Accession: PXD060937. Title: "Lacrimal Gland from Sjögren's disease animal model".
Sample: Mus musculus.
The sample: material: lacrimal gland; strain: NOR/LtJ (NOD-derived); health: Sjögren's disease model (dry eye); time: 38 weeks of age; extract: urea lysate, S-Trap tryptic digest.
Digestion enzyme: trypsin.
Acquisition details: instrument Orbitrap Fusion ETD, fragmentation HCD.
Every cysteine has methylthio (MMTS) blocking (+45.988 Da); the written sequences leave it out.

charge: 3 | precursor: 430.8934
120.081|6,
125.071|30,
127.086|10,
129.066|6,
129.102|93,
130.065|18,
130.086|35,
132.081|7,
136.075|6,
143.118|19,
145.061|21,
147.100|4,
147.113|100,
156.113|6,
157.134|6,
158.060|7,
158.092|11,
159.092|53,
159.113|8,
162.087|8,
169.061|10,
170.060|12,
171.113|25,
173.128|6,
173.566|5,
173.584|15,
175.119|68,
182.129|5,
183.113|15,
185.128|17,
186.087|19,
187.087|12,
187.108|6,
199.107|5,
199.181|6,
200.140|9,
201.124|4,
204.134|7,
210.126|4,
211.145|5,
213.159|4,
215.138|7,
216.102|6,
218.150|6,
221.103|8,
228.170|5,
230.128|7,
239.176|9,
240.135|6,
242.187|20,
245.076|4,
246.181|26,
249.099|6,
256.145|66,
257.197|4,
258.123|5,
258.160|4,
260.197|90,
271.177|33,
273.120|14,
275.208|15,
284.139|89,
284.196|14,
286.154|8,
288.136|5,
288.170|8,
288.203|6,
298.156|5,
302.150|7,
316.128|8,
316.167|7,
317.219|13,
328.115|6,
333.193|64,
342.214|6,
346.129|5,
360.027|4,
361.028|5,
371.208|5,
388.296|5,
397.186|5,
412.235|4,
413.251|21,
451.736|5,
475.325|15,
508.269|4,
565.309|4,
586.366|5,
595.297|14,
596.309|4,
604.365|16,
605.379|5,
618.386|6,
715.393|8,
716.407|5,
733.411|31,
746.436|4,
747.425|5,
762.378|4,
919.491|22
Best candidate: SGQVWEESLKK (0.99)
Cleavages seen: 9 of 10; Protein match: Lactoperoxidase (Lpo, Q5SW46); Neutral mass: 1289.658 Da
Assigned peaks:
- 129.102: y1-H2O
- 130.086: y1-NH3
- 145.061: b2
- 147.113: y1
- 159.092: W immonium
- 257.197: y2-H2O
- 273.120: b3
- 275.208: y2
- 388.296: y3
- 451.736: y7-NH3 2+
- 475.325: y4
- 604.365: y5
- 715.393: y6-H2O
- 733.411: y6
- 919.491: y7